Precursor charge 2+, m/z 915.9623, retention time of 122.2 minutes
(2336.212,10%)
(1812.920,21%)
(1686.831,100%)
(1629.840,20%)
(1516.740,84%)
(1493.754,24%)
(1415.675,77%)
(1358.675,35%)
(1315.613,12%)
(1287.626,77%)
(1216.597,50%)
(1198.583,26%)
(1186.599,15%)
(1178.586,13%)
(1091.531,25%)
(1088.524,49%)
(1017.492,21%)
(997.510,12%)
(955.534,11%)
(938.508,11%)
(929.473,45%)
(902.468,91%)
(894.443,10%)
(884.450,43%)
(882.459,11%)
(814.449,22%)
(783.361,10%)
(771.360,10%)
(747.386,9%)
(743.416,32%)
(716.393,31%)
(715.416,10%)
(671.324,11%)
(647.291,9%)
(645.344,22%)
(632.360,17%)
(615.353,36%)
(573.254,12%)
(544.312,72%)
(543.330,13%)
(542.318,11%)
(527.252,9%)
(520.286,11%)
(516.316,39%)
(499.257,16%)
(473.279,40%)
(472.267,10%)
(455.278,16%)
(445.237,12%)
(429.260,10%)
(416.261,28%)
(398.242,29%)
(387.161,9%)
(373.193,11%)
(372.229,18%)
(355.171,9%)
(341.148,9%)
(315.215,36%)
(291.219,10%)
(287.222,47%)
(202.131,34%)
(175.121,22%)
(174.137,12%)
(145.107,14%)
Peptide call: [iTRAQ4plex]-GITGAAQADWAEVLER [almost certain]
PTMs: an iTRAQ 4-plex tag on the N-terminus
Theoretical neutral mass: 1829.9394 Da
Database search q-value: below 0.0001
Precursor neutral mass: 1829.910 Da
Residues the ladder does not order: V13-E15
Peak assignments: 175.12 is y1, 516.32 is y4, 645.34 is y5, 716.39 is y6, 902.47 is y7, 1017.49 is y8, 1088.52 is y9, 1216.60 is y10, 1287.63 is y11, 1358.68 is y12, 1415.68 is y13, 1516.74 is y14, 1629.84 is y15, 202.13 is b1, 315.22 is b2, 416.26 is b3, 473.28 is b4, 544.31 is b5, 615.35 is b6, 743.42 is b7, 814.45 is b8, 929.47 is b9, 1186.60 is b11, 884.45 is y7-H2O, 1198.58 is y10-H2O, 671.32 is y12-NH3^2+, 455.28 is b4-H2O, 174.14 is a1, 287.22 is a2, 715.42 is a7, 145.11 is intact tag

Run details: The sample was prepared from Acidithiobacillus ferrooxidans ATCC 53993. Recorded for this sample: strain: ATCC 53993; material: cells; itraq mix: control (114), adapted to 100 mM CdSO4 (115), 60 min shock in 75 mM CdSO4 (116). The digesting enzyme was trypsin. The data come from TripleTOF 5600.